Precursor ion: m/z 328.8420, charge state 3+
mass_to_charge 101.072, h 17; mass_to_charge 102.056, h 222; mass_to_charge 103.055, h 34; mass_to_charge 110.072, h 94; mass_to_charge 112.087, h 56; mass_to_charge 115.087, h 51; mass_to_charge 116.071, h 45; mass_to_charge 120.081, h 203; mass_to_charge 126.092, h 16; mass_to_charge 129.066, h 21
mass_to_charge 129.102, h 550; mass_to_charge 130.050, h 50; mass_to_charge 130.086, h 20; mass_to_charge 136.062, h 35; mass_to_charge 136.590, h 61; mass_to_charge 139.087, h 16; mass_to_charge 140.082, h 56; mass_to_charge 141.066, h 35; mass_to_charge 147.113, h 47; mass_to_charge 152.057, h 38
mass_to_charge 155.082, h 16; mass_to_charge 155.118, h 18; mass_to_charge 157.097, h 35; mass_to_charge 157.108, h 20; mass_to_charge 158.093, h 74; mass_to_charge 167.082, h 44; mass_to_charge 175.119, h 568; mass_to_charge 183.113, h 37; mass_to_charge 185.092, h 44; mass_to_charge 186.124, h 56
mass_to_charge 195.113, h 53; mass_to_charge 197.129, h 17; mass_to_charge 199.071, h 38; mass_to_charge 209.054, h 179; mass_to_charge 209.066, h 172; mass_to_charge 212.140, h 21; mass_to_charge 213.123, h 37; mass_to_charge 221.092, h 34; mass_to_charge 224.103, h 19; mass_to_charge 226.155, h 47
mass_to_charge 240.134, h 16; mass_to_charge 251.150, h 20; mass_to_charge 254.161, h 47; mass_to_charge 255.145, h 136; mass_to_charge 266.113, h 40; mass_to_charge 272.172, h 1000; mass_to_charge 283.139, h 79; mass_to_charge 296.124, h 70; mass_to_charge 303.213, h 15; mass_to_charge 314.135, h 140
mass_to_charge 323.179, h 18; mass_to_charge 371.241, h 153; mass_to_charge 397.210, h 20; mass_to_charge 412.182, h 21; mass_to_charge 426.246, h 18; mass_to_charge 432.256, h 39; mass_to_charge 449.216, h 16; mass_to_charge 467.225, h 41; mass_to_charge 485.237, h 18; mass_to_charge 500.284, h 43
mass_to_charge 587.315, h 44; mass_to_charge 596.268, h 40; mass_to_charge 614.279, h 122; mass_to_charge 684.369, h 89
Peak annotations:
ion	m/z
y1 +R	175.119
y2 +P	272.172
y2++	136.590
y3 +V	371.241
y3++	186.124
y4 +E	500.284
y5 +S	587.315
y6 +P	684.369
b5	485.237
b6 +E	614.279
y1-H2O	157.108
y1-NH3	158.093
y2-H2O	254.161
y2-NH3	255.145
b3-H2O	283.139
b5-H2O	467.225
b6-H2O	596.268
internal PS-CO	157.097
internal PS-H2O	167.082
internal PS	185.092
internal VP	197.129
internal KP	226.155
internal PSE-H2O	296.124
internal PSE	314.135
imm. E	102.056
imm. R-NH3	112.087
Likeliest peptide: DGKPSEVPR [0.99]
PTMs: none
Chemical formula: C41H69N13O15
Cleavages seen: 6 of 8
Precursor neutral mass: 983.504 Da

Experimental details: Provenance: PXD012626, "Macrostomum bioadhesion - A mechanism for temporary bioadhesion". Biological source: Macrostomum lignano. Sample conditions: strain: DV1; material: tail tissue; extract: deglycosylated. The proteins had been digested by trypsin. Instrument = Q Exactive; fragmentation = HCD.